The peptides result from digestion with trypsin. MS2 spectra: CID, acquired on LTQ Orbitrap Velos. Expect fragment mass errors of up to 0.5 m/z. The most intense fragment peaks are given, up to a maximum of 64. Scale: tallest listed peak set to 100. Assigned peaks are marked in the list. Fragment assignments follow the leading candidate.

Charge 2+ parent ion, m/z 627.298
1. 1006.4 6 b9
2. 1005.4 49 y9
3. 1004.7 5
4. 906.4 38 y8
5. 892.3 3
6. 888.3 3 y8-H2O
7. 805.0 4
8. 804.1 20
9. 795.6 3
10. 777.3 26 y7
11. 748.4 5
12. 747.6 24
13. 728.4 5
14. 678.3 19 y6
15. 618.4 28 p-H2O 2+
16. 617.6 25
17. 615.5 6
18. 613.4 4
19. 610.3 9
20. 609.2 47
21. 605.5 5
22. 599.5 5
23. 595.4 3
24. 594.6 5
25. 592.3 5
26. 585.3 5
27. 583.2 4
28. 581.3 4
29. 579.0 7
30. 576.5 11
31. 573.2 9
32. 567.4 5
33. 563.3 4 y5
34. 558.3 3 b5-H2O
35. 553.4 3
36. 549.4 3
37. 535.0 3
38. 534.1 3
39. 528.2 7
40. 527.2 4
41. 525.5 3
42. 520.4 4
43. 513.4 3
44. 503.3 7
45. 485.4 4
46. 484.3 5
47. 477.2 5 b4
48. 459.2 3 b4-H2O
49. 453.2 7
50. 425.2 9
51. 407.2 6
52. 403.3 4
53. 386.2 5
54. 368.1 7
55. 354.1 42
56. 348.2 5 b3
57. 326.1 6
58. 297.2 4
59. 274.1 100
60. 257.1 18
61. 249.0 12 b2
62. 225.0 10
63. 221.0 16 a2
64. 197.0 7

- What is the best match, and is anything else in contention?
    TFVEVDEEGTK | 99%

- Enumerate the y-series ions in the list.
  y5, y6, y7, y8 and y9.

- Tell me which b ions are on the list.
  b2, b3, b4 and b9.